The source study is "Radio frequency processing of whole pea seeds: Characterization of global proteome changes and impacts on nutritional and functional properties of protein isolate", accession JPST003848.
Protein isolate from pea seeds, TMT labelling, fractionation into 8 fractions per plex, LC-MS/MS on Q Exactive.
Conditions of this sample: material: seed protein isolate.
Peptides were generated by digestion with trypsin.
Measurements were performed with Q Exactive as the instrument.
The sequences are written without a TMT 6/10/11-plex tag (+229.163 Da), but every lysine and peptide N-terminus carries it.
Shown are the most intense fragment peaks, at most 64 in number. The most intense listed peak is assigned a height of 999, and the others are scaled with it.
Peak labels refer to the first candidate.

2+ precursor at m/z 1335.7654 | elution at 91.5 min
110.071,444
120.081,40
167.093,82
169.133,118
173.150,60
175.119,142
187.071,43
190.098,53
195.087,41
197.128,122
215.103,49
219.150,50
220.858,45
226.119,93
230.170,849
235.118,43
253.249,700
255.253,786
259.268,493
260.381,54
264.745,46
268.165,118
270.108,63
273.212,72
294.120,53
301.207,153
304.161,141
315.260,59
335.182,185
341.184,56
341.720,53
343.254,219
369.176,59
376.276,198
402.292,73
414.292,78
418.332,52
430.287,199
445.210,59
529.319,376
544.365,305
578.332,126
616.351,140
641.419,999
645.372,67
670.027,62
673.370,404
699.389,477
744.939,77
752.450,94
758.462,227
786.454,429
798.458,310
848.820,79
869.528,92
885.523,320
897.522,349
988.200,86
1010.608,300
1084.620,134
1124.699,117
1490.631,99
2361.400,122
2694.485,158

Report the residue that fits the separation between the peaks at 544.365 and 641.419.
The step is 97.054; proline (P) has residue mass 97.053 and matches it.

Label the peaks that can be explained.
376.276 = y1, 544.365 = y3, 641.419 = y4, 869.528 = y6, 301.207 = b1, 414.292 = b2, 529.319 = b3, 616.351 = b4, 673.370 = b5, 786.454 = b6, 885.523 = b7, 1084.620 = b9, 430.287 = y2-17, 752.450 = y5-18, 273.212 = a1, 758.462 = a6, 120.081 = imm(F), 230.170 = cleaved tag

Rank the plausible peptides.
ALDSGIVAQAALDVFTVEPPAK
ID confidence: confident, 99%
Other candidates: n/a

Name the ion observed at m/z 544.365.
That's y3 at m/z 544.365, in other words the last 3 residues (PAK), charge 1+.

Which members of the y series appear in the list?
y1, y3, y4 and y6.